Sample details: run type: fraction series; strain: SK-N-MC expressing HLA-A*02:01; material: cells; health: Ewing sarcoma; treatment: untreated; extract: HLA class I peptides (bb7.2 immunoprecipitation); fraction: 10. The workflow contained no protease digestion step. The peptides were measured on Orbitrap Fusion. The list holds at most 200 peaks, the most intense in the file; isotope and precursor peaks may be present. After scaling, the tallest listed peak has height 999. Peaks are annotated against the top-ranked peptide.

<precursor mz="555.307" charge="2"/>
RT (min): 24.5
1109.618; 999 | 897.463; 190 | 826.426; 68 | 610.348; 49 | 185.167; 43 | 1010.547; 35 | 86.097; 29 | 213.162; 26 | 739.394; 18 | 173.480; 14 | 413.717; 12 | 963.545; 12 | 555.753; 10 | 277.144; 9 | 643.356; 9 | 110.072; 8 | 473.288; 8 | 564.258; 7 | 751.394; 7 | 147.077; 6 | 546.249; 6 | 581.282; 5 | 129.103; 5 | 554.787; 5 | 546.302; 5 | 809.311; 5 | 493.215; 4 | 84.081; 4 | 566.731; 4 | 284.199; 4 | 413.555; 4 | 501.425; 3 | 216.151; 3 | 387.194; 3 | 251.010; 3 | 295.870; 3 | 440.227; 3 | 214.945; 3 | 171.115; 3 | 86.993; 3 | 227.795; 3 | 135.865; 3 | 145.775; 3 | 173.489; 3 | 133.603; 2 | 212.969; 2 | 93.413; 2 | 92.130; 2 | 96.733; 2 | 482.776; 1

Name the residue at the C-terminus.
That is alanine (A).

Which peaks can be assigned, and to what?
147.077 is y2 +GA | 473.288 is y5 +RVA | 610.348 is y6 +H | 739.394 is y7 +E | 826.426 is y8 +S | 413.717 is y8++ | 897.463 is y9 +A | 1010.547 is y10 +L | 213.162 is b2 +VL | 284.199 is b3 +A | 963.545 is b9 | 440.227 is y9-H2O++ | 185.167 is a2 | 546.302 is parent-H2O++ | 1109.618 is parent | 86.097 is imm. L/I | 110.072 is imm. H

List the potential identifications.
VLASEHRVAGA
P(correct): 0.99

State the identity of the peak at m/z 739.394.
The identity of the m/z 739.394 peak is y7: the last 7 residues (EHRVAGA), charge 1+.

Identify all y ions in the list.
y2, y5, y6, y7, y8, y9 and y10.

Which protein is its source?
Transmembrane 7 superfamily member 3 (TM7SF3, Q9NS93), residues 11 to 21.

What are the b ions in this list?
b2, b3 and b9.